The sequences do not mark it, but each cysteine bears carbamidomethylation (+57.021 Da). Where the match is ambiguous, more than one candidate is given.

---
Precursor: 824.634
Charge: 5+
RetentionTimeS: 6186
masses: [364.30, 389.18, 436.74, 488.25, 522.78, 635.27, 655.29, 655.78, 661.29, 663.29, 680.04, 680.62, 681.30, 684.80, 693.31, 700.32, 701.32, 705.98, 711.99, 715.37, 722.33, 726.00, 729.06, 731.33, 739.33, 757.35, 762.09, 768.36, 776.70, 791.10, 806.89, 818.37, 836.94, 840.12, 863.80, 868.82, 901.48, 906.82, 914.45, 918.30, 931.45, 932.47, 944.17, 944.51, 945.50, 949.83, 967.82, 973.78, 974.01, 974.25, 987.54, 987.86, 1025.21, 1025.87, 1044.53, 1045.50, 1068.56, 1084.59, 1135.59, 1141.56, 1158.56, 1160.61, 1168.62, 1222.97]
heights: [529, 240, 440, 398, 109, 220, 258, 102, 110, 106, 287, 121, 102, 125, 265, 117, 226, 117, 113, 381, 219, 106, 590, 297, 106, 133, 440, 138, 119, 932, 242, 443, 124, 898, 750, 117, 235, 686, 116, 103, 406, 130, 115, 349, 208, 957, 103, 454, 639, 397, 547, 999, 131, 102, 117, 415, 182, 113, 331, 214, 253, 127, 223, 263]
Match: NLPQYVSNELLEEAFSVFGQVERAVVIVDDRGRPSGK at M+1
Est. probability: 0.85
Mods: none; Calculated monoisotopic mass: 4117.1233 Da; Explained intensity: 47%; Backbone bonds with an ion: 12 of 36; Protein's organism: Homo sapiens; Residues whose order the peaks leave open: N1-V6, S7-E9, G19-D29, D30-K37
Peak identities: 389.18 is internal-PQY; 436.74 is y8++; 488.25 is internal-PQYV; 680.04 is y19+++; 715.37 is b6; 729.06 is y20+++; 762.09 is y21+++; 791.10 is y22+++; 840.12 is y23+++; 863.80 is y24+++; 906.82 is y25+++; 949.83 is y26+++; 987.54 is y27+++; 1025.21 is y28+++; 1045.50 is b9; 1068.56 is y10-H2O; 1084.59 is y20-NH3++; 1141.56 is b10-NH3; 1158.56 is b10

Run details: Taxonomy: Homo sapiens. Protease for the digest: trypsin. Fragmentation mode: HCD.